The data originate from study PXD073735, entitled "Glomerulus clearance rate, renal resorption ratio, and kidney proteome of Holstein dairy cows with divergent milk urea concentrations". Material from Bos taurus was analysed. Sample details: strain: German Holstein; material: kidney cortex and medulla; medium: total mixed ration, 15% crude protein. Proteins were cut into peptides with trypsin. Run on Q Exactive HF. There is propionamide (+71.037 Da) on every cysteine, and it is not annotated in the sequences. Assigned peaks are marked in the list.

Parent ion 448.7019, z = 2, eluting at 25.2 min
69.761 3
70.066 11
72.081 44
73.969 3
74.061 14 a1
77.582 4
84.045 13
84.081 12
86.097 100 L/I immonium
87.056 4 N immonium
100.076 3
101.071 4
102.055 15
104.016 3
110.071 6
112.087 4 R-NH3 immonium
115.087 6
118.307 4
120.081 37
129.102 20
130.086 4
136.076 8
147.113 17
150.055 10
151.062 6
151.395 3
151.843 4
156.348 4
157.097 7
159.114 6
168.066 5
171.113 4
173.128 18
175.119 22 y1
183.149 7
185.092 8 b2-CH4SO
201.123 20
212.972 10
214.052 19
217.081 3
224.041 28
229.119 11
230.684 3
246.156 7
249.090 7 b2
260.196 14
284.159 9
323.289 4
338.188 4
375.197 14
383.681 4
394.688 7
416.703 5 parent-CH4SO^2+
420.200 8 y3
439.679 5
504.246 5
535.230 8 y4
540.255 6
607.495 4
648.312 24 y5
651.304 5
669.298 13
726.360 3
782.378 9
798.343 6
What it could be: {"TM(+15.99)LDNMR": "90%"}
Monoisotopic mass: 895.3892 Da; Error: +0.1 ppm; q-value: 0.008; Neutral mass: 895.389 Da